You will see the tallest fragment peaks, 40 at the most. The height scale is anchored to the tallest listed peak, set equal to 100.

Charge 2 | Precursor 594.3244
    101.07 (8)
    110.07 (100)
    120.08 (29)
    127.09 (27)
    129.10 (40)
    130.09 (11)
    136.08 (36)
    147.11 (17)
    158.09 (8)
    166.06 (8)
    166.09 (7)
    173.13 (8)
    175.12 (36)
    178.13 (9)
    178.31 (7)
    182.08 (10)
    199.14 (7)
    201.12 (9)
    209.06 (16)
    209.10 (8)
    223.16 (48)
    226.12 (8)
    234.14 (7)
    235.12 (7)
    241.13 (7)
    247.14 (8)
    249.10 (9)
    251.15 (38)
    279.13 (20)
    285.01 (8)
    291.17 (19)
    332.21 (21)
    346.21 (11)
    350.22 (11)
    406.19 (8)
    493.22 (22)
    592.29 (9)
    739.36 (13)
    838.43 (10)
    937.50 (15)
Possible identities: {"HLVVFVSDGSK": "high, 99%"}
Mods: none; Monoisotopic mass: 1186.6346 Da; Mass error: -0.3 ppm; Intensity explained: 64%; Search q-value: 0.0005; From protein: Tyrosinase copper-binding domain-containing protein (O3P69_015327, A0AAW0T3R8); Precursor neutral mass: 1186.634 Da
What each peak is:
ion	m/z
imm(H)	110.07
a2	223.16
y1-H2O	129.10
b2	251.15
imm(F)	120.08
y5	493.22
b3-H2O	332.21
y3	291.17
y1	147.11
y9	937.50
y7	739.36
y1-NH3	130.09
b3	350.22
int. VVF	346.21
y8	838.43
y6	592.29
y4	406.19
int. VF	247.14
y2	234.14
int. VV	199.14

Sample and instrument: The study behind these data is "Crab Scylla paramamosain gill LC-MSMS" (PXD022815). The sample is from Scylla paramamosain. The digestion used trypsin. Fragmentation: HCD; instrument: Orbitrap Fusion Lumos.